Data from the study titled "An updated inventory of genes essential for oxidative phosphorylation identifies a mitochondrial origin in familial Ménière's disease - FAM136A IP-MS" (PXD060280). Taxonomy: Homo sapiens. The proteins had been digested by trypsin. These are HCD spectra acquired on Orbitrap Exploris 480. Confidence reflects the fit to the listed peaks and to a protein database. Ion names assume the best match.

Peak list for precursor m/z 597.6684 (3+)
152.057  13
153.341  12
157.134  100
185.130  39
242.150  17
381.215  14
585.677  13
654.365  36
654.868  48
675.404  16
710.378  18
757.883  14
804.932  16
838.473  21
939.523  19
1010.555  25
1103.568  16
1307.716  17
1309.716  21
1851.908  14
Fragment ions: 675.404 y5, 838.473 y6 +Y, 939.523 y7 +T, 1010.555 y8 +A, 1307.716 y11 +PSL, 654.365 y11^2, 185.130 b2 +AI, 242.150 b3 +G, 710.378 y12-NH3^2, 157.134 a2, 654.868 y11^2 isotope
Interpretation: AIGIEPSLATYHHIIR (fairly confident)
Elemental formula: C82H131N23O22; Calculated mass: 1789.9839 Da; Share of listed intensity explained: 73%; Backbone bonds with an ion: 7 of 15; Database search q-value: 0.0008; Source protein: Small ribosomal subunit protein mS39 (PTCD3, Q96EY7); Location: 362-377; Organism: Homo sapiens; Precursor neutral mass: 1789.983 Da